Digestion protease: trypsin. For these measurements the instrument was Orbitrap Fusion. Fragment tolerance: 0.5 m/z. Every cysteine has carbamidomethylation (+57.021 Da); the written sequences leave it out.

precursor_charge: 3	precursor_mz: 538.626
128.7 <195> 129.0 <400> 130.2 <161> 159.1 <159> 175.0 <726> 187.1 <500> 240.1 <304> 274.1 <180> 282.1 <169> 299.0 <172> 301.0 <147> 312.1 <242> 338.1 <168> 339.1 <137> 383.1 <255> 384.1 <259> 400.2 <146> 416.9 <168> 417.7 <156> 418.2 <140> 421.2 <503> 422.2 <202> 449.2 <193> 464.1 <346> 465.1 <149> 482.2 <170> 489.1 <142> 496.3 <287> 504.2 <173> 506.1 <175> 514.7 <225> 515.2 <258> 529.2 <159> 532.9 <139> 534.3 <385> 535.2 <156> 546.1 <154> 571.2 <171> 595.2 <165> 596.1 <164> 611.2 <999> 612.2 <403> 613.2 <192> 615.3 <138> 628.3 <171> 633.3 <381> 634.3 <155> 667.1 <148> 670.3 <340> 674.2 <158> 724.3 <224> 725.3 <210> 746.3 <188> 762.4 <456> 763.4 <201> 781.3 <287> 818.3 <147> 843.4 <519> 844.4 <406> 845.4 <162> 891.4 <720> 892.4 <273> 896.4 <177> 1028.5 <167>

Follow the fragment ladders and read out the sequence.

The precursor ion (m/z 538.626, charge 3+) has a neutral mass of 1612.856 Da.

In the y series, reading runs from the C-terminus and begins at water plus a proton (19.018):
y1 175.0: +156.0 = R
y2 274.1: +99.1 = V
y3 421.2: +147.1 = F
y4 534.3: +113.1 = L/I
y5 633.3: +99.0 = V
y6 762.4: +129.1 = E
y7 891.4: +129.0 = E
y8 1028.5: +137.1 = H
Final y -> MH+: 585.4 = a gap of unknown composition

Result: [585.4]HEEVLFVR, incomplete where a mass is shown. I and L are not distinguished.

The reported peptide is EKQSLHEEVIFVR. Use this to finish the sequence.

585.4 Da is EKQSL, whose residues add up to 585.312.
The peptide's calculated mass is 1612.857 Da.

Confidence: very high, 99%
Peaks accounted for: 175.0 [y(1)], 240.1 [b(2)-H2O], 274.1 [y(2)], 421.2 [y(3)], 482.2 [b(8)-H2O^2], 515.2 [y(8)^2], 534.3 [y(4)], 535.2 [y(4) iso1], 571.2 [y(9)^2], 615.3 [y(10)^2 or y(5)-H2O], 633.3 [y(5)], 634.3 [y(5) iso1], 762.4 [y(6)], 763.4 [y(6) iso1], 891.4 [y(7)], 892.4 [y(7) iso1], 1028.5 [y(8)]